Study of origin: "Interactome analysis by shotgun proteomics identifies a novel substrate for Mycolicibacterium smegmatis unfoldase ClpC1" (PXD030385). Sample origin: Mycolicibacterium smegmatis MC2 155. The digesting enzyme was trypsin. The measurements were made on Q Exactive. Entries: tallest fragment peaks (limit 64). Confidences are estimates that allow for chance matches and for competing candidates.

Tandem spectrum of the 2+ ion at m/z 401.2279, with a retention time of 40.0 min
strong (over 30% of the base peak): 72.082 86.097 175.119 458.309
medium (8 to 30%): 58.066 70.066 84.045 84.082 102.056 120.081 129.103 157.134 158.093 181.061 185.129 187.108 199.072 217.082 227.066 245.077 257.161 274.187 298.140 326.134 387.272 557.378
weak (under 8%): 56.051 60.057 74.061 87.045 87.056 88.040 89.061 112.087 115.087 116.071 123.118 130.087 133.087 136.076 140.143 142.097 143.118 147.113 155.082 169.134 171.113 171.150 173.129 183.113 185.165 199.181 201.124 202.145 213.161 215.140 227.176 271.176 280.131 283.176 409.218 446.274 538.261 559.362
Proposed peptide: EDVAIVR
Estimated probability: 99%
Runners-up: n/a
Elemental formula: C34H60N10O12
Calculated mass: 800.4392 Da
Mass error: +2.5 ppm
Share of listed intensity explained: 64%
Cleavages seen: 5 of 6
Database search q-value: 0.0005
Species: Mycolicibacterium smegmatis
Precursor neutral mass: 800.441 Da
Order not shown by the fragments: E1-D2
Identified fragments: [(72.082, "imm(V)"), (86.097, "imm(L/I)"), (175.119, "y1"), (458.309, "y4"), (274.187, "y2"), (387.272, "y3"), (84.045, "imm(E-H2O)"), (102.056, "a1"), (245.077, "b2"), (157.134, "internal AI-CO"), (217.082, "a2"), (227.066, "b2-H2O"), (257.161, "y2-NH3"), (158.093, "y1-NH3"), (557.378, "y5"), (185.129, "internal AI"), (326.134, "b3-H2O"), (143.118, "internal VA-CO"), (185.165, "internal IV-CO"), (88.040, "imm(D)"), (112.087, "imm(R-NH3)"), (171.113, "internal VA"), (213.161, "internal IV")]